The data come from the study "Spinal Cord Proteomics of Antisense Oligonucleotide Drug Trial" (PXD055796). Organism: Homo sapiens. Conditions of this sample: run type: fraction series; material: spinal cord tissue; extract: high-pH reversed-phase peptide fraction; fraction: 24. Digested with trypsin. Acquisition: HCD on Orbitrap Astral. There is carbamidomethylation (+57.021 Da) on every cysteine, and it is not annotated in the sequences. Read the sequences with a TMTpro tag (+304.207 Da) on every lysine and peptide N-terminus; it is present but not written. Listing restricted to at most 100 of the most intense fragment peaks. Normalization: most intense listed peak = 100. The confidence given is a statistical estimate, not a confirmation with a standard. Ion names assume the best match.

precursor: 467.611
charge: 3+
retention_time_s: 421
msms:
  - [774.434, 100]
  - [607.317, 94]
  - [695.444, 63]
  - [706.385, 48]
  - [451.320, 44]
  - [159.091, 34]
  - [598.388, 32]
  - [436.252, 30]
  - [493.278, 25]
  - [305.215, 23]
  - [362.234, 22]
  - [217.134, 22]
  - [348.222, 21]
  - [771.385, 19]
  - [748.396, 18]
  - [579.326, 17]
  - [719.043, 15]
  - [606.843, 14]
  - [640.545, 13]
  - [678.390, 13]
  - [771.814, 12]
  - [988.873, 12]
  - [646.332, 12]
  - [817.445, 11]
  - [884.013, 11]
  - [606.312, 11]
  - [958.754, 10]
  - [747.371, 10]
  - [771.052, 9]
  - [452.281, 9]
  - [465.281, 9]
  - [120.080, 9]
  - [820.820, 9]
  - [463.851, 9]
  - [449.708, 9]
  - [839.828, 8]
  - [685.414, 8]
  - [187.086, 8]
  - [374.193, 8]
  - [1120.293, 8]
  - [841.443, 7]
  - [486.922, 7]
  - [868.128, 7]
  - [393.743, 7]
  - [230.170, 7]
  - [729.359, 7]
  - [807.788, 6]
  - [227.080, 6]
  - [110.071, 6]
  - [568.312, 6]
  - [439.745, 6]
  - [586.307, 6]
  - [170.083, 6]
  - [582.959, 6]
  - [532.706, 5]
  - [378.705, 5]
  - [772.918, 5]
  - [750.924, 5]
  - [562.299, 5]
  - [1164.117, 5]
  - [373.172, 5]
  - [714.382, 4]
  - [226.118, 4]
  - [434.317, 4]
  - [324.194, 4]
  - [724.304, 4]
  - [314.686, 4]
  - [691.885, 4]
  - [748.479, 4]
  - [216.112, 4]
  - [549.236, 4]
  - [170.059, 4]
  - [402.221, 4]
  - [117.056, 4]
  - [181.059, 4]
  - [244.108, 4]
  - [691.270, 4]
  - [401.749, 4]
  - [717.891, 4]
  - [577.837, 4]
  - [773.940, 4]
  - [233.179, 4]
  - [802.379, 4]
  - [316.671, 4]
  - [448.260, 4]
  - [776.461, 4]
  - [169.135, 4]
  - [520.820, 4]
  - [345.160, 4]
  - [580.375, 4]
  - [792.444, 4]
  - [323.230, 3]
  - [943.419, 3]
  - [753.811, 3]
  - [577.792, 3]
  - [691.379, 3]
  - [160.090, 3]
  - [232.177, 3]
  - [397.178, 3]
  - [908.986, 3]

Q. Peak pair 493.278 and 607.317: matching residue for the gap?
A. The peaks are 114.039 apart, matching asparagine (N) with residue mass 114.043.

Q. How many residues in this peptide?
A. Number of residues: 7.

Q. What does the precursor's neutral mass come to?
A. Using (m/z − 1.00728) × 3, the mass is 1399.811 Da.

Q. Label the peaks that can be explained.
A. 451.320 y_1; 598.388 y_2; 695.444 y_3; 348.222 y_3++; 362.234 b_1; 493.278 b_2; 607.317 b_3; 706.385 b_4; 580.375 y_2-H2O; 465.281 a_2; 579.326 a_3; 678.390 a_4; 345.160 internal MNV; 120.080 immonium F; 305.215 whole tag

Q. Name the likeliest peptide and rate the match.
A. GMNVPFK, 0.95

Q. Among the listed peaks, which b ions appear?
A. b1, b2, b3 and b4.